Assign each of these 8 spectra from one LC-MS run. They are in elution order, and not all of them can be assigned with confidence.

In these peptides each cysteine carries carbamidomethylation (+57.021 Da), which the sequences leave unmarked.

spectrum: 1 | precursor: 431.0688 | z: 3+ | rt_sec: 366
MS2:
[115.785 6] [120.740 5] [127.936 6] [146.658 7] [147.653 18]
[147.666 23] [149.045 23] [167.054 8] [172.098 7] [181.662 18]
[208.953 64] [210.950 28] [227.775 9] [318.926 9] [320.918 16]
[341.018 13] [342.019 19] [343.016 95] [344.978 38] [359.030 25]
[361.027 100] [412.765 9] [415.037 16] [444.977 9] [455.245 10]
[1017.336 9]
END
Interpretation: not identified

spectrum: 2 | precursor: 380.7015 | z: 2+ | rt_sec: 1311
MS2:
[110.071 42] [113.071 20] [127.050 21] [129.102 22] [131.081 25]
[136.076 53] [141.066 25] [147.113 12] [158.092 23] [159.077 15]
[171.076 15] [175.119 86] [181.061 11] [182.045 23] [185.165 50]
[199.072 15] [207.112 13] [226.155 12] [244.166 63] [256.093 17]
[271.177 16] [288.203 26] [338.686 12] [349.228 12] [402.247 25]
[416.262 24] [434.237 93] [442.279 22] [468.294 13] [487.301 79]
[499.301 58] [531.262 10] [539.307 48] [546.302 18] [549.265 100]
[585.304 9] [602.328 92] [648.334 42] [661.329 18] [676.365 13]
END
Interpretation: GTDAQLR
Confidence: 90%
Runners-up: none
Precursor mass error: +1.2 ppm
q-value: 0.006
Protein match: Probable oxidoreductase (Rv1751, O65936)
Order not shown by the fragments: G1-T2
Fragment matches: y5 at 602.328 | y1 at 175.119 | y4 at 487.301 | y2 at 288.203 | b2-18 at 141.066 | a2 at 131.081 | y3 at 416.262 | y1-17 at 158.092 | b3-18 at 256.093 | y2-17 at 271.177 | b2 at 159.077 | y5-17 at 585.304

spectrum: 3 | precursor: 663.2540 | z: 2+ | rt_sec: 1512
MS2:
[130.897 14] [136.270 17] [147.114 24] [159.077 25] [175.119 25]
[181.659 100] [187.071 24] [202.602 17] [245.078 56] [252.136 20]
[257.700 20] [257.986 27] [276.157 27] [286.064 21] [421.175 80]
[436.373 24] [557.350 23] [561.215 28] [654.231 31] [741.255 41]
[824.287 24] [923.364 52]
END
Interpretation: not identified

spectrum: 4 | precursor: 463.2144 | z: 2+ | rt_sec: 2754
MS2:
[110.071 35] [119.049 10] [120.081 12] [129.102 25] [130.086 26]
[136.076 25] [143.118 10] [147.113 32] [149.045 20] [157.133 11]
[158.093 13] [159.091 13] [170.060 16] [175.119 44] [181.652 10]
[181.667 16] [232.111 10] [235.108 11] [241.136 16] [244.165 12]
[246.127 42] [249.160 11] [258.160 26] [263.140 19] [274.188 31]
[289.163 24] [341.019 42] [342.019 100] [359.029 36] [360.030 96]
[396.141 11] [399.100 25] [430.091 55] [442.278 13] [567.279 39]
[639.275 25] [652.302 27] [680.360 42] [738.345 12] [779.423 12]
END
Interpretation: unidentified

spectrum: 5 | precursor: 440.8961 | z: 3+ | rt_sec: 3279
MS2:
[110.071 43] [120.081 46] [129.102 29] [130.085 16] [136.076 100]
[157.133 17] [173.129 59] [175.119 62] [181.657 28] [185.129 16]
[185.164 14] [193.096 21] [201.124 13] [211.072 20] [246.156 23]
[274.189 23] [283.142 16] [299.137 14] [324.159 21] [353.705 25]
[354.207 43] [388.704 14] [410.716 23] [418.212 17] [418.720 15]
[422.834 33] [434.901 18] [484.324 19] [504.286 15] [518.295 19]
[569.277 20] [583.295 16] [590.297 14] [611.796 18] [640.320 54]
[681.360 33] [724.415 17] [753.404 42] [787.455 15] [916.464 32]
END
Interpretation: no confident match

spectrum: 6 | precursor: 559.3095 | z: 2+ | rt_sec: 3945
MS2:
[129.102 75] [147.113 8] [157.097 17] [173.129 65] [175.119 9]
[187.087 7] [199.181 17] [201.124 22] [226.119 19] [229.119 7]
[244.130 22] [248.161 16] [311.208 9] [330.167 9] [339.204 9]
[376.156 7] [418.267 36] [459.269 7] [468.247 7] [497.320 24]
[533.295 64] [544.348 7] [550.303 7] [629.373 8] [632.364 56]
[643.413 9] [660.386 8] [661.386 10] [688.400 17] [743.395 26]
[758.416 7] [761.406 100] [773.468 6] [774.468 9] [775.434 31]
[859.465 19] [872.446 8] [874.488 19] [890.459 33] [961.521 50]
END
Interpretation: DKGGKVTAWR
Confidence: 25%
Runners-up: none
Fragment matches: y5 at 632.364 | b2 at 244.130 | b2-18 at 226.119 | y8 at 874.488 | y1 at 175.119 | b5-18 at 468.247 | precursor-18(2+) at 550.303
Probable co-eluting peptide: AWTEAVIGNR, 2+, precursor 558.79. Ions: y4 at 459.269 | y6 at 629.373 | y7 at 758.416 | y8 at 859.465

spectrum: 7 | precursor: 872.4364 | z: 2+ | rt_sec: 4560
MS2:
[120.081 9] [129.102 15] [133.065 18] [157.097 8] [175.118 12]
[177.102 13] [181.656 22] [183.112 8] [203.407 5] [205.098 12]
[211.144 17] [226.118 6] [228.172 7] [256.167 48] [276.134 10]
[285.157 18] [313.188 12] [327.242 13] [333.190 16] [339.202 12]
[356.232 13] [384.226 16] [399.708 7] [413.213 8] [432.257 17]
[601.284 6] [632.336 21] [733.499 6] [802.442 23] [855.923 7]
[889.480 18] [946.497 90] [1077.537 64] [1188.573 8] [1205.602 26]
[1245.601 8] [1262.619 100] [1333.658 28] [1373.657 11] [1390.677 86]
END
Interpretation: no peptide assigned
A peptide near this m/z would explain some peaks: VGVVGAGQMGSGIAEVSAR, 2+, precursor 872.95. Ions: b2 at 157.097 | y1 at 175.118 | b3 at 256.167 | y3 at 333.190 | y4 at 432.257 | y6 at 632.336 | y8 at 802.442 | y9 at 889.480 | y10 at 946.497 | y11 at 1077.537 | y12 at 1205.602 | y13 at 1262.619 | y14 at 1333.658 | y15 at 1390.677

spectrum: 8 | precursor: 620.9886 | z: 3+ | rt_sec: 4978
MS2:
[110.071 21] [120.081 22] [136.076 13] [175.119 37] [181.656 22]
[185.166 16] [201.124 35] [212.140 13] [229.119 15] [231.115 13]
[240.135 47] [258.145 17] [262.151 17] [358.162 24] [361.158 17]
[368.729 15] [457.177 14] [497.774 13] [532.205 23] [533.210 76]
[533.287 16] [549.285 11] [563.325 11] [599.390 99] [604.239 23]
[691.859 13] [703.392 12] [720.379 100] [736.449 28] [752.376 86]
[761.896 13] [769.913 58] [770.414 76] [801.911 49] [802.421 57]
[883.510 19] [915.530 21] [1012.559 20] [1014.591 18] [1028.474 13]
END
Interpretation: not identified

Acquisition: The origin of the sample is Mycobacterium tuberculosis H37Rv. The study uses induction of the ribosome-stalling toxin VapC4 in Mycobacterium tuberculosis to find newly synthesized proteins and help annotate open reading frames. A vapC4 expression plasmid was induced (or not) with anhydrotetracycline in a parental strain and a vapBC4 deletion strain, and nascent proteins were labelled and enriched. The proteins underwent trypsin digestion. Mass spectrometer used: Orbitrap Eclipse.